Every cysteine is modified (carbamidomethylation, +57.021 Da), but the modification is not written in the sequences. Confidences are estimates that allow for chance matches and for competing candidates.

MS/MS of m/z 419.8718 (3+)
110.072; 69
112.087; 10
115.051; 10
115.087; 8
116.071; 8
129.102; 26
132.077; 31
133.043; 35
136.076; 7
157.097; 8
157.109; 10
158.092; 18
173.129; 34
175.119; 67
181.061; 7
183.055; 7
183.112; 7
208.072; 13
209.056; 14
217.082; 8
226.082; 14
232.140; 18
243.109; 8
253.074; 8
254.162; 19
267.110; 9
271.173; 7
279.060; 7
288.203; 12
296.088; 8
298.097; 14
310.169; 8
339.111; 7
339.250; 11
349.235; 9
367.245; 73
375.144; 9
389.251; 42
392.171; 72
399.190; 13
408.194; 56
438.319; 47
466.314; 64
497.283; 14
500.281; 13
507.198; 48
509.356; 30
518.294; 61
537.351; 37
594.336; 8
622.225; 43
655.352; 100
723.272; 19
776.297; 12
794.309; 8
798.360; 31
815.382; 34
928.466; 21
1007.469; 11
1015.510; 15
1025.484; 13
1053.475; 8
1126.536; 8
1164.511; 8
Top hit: NQSLCHETIR 99%
Mods: only the fixed ones; Monoisotopic mass: 1256.5932 Da; Bonds covered: 8 of 9; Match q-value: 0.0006; Measured neutral mass: 1256.594 Da; Order taken from the database: N1-Q2
Fragment assignments: 175.119 = y1; 288.203 = y2; 389.251 = y3; 518.294 = y4; 655.352 = y5; 815.382 = y6; 408.194 = y6^2+; 928.466 = y7; 243.109 = b2; 157.109 = y1-H2O; 158.092 = y1-NH3; 271.173 = y2-NH3; 500.281 = y4-H2O; 798.360 = y6-NH3; 399.190 = y6-H2O^2+; 1126.536 = y9-NH3; 226.082 = b2-NH3; 110.072 = immonium H; 112.087 = immonium R-NH3; 133.043 = immonium C(cam)

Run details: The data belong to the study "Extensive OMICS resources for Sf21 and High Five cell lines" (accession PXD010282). The study's record names Spodoptera frugiperda and Trichoplusia ni. Sample details: strain: Sf21; material: cells; extract: tryptic peptides, high pH reversed-phase prefractionated; method: MaxQuant Andromeda peak list, HCD FTMS. The digestion used trypsin. The software merged each recognised isotope cluster into one peak at charge 1.